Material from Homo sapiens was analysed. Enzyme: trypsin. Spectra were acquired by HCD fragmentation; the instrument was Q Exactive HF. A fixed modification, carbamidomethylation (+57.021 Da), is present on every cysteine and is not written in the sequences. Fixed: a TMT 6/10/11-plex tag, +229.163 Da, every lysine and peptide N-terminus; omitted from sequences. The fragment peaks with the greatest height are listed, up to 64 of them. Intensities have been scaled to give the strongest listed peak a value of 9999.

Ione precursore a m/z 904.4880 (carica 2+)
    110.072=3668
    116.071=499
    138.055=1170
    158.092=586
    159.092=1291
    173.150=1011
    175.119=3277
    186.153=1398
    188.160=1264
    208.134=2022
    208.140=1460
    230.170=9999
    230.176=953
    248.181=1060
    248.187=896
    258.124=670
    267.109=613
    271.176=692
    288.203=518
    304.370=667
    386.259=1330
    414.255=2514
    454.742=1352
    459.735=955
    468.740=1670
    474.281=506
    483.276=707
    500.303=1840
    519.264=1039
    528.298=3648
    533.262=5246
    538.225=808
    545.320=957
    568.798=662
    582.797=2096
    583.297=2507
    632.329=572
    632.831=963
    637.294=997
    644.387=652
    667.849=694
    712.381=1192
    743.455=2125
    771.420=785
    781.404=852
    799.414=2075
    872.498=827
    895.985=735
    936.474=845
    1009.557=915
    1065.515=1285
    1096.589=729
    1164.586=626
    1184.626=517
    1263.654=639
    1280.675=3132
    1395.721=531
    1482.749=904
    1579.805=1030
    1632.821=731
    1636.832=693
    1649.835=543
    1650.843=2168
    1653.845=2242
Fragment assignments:
y1	175.119
y2	288.203
y3	474.281
y4	545.320
y5	644.387
y6	743.455
y7	872.498
y8	1009.557
y9	1096.589
y11	1280.675
b2	414.255
b3	528.298
b5	712.381
b6	799.414
b7	936.474
b7 2+	468.740
b8	1065.515
b8 2+	533.262
b9	1164.586
b9 2+	582.797
b10	1263.654
b10 2+	632.329
b11 2+	667.849
y1-NH3	158.092
y2-NH3	271.176
b6-H2O	781.404
b7-H2O 2+	459.735
a2	386.259
a3	500.303
a6	771.420
internal AW	258.124
internal HE	267.109
internal PSSHE	538.225
internal PSSHEV	637.294
Imm-H	110.072
Imm-W	159.092
tag ion	230.170
b9 2+ isotope	583.297
Candidate: PSNPSSHEVVAWIR
Assignment confidence: very strong
PTMs: only the fixed ones | Chemical formula: C78[13C]4H127N22[15N]O23 | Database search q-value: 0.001 | Protein: H/ACA ribonucleoprotein complex subunit DKC1 (DKC1, O60832) | Species: Homo sapiens